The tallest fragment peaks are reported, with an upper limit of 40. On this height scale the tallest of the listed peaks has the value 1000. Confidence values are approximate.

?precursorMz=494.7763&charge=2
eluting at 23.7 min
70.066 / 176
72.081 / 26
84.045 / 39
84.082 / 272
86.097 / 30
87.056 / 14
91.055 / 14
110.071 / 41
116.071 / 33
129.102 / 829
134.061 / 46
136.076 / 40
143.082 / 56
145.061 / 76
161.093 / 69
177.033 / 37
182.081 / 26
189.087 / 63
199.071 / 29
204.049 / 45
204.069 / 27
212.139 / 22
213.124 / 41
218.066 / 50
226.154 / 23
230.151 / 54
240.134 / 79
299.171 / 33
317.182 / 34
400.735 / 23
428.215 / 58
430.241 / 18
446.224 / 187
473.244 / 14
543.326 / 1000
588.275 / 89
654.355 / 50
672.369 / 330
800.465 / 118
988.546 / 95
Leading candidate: STKEPGRTL [fairly confident, 90%]
Modifications: none
Molecular formula: C41H73N13O15
Precursor error: +3.2 ppm
Cleavages seen: 3 of 8
Source protein: Ataxin-2-like protein (ATXN2L, Q8WWM7)
Location: 510-518
Protein's organism: Homo sapiens
Stretches of unproven order: S1-T2, P5-L9
Annotated peaks: 543.326 y5; 672.369 y6; 800.465 y7; 400.735 y7^2; 189.087 b2; 317.182 b3; 446.224 b4; 654.355 y6-H2O; 299.171 b3-H2O; 428.215 b4-H2O; 161.093 a2; 988.546 precursor; 212.139 int(TK-H2O); 230.151 int(TK); 70.066 imm P; 84.045 imm E-H2O; 84.082 imm K-NH3; 86.097 imm L/I

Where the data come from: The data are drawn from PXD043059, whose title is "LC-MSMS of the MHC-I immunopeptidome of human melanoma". Sample source (organism): Homo sapiens. Recorded for this sample: extract: MHC class I immunoprecipitated peptides. Peptides analyzed as is, no protease digest. The measurements were made on orbitrap.